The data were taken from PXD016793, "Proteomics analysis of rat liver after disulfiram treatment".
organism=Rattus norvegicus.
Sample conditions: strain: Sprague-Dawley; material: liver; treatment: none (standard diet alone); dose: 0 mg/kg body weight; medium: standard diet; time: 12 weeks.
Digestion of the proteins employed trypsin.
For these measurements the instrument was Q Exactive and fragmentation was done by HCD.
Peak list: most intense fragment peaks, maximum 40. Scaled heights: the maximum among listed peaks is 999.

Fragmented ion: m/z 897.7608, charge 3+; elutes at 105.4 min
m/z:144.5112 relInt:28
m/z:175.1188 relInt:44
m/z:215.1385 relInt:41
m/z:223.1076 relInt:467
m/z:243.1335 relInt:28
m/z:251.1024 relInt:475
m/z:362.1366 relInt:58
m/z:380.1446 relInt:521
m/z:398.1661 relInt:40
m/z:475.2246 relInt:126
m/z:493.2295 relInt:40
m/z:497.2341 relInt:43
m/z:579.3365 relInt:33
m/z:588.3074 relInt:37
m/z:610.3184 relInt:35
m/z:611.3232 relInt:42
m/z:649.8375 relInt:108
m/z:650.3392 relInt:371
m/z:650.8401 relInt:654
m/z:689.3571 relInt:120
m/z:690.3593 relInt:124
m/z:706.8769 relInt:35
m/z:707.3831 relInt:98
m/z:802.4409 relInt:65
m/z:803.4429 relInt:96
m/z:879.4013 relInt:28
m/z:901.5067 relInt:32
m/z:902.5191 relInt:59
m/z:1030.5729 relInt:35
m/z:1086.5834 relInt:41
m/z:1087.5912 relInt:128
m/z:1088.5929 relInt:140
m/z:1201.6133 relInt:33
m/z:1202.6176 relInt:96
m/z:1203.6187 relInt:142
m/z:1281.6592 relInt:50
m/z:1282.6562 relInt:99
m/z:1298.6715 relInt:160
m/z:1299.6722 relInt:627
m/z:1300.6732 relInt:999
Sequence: VDM[Oxidation]VWVVGGSSVYQEAM[Oxidation]NQPGHLR
Estimated confidence: 60%
Next best: M[Oxidation]GAGLGHGMDRVGSEIERMGLVMDR as its M+1 isotope (15%); something unlisted (25%)
More than one peptide fits the precursor and some of the fragments.
Peak annotations, taking the likeliest candidate:
  690.36 y6-17
  707.38 y6
  362.14 b3
  175.12 y1
  579.34 y5